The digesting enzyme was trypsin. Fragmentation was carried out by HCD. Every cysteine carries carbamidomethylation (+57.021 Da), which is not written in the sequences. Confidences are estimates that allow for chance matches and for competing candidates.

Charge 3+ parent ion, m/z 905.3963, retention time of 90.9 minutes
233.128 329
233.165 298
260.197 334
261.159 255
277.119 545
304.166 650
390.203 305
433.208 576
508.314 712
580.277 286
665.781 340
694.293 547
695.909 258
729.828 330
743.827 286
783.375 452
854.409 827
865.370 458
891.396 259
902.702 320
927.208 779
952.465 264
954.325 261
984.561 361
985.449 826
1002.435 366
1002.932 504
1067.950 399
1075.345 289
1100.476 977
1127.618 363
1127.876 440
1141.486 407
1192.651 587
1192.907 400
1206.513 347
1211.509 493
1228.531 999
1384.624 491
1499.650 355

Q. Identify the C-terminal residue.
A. Lysine, K.

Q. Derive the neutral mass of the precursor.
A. With 1.00728 as the proton mass, (m/z − 1.00728) × 3 = 2713.167 Da.

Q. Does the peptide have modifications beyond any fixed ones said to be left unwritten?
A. Yes. Modification entry: carbamylation on the N-terminus.

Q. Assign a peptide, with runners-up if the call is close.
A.
1) (carb)-LFEFMHETHDGVQDMACDTFIK	secure, 99%

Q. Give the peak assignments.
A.
m/z 1228.531: y10
m/z 1100.476: y9
m/z 854.409: y7
m/z 985.449: y8
m/z 508.314: y4
m/z 304.166: b2
m/z 433.208: b3
m/z 694.293: b11++
m/z 277.119: internal FE
m/z 1002.932: y17++ iso1
m/z 1211.509: y10-NH3
m/z 1384.624: y12
m/z 865.370: b14++
m/z 783.375: y6
m/z 1141.486: y19++
m/z 1067.950: y18++
m/z 1002.435: y17++
m/z 1499.650: y13
m/z 665.781: b10++
m/z 260.197: y2
m/z 233.165: internal FI-CO
m/z 580.277: b4
m/z 743.827: b12++
m/z 261.159: internal FI